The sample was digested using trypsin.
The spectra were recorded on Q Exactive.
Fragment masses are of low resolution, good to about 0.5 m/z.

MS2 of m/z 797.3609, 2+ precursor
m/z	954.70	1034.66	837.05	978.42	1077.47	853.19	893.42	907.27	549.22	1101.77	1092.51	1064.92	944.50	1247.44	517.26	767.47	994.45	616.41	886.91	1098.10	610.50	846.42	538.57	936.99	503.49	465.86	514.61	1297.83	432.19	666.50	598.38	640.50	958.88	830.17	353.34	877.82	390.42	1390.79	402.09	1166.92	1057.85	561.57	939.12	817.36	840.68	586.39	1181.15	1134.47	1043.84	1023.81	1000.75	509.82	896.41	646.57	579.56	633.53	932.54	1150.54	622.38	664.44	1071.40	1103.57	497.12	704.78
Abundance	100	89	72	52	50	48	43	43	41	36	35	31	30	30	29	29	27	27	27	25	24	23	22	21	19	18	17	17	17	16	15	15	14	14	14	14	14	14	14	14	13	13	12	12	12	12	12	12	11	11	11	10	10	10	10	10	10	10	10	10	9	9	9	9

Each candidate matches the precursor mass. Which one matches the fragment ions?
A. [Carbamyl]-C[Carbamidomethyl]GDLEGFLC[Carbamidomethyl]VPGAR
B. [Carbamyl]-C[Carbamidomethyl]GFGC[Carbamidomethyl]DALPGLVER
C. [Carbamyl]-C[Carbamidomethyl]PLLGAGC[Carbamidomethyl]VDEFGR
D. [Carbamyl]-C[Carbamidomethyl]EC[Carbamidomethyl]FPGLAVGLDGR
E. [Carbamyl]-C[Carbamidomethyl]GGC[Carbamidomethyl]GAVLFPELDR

Candidate D.

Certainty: fairly confident, 90%
Peak labels: y10 954.70, b8 978.42, b9 1077.47, b7 907.27, y11 1101.77, b11 1247.44, y5 517.26, y6 616.41, y6-H2O 598.38, y13 1390.79, b10 1134.47, b4-H2O or y12-H2O(2+) 622.38